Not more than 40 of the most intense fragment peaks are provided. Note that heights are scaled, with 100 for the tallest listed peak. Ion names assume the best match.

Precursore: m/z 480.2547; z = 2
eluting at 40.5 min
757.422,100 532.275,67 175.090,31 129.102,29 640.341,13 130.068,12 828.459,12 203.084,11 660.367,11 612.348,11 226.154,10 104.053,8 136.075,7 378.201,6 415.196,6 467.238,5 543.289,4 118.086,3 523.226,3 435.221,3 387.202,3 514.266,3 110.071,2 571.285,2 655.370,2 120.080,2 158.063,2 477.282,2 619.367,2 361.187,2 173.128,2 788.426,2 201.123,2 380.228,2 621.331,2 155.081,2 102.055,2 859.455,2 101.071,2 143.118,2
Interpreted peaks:
| m/z | ion |
|---|---|
| 104.053 | M immonium |
| 118.086 | y1 |
| 136.075 | Y immonium |
| 155.081 | internal-PG |
| 175.090 | a2 |
| 203.084 | b2 |
| 226.154 | internal-PK |
| 378.201 | y3 |
| 380.228 | internal-PKPG |
| 415.196 | internal-PGPY |
| 435.221 | y4 |
| 477.282 | internal-PKPGP |
| 532.275 | y5 |
| 640.341 | internal-PKPGPY |
| 660.367 | y6 |
| 757.422 | y7 |
| 828.459 | y8 |
Peptide call: MAPKPGPYV, almost certain, 99%
Elemental formula: C45H70N10O11S | Theoretical neutral mass: 958.4946 Da | Precursor error: +0.2 ppm | Bonds covered: 7 of 8 | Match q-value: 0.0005 | From protein: Adenylyl cyclase-associated protein 1 (CAP1, Q01518) | Residues: 146-154 | Measured neutral mass: 958.495 Da | Order taken from the database: P7-Y8

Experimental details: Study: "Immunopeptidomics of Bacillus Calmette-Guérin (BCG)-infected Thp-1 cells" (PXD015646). Sample details: organism: Homo sapiens infected with Mycobacterium bovis BCG; strain: THP-1; material: macrophage-like cells (PMA-differentiated); treatment: infection with BCG-GFP; extract: HLA class I-bound peptides (W6/32 immunoprecipitation); fraction: pooled even HPLC fractions. Protease digestion: not performed. The mass spectrometer used for acquisition was Orbitrap Fusion Lumos.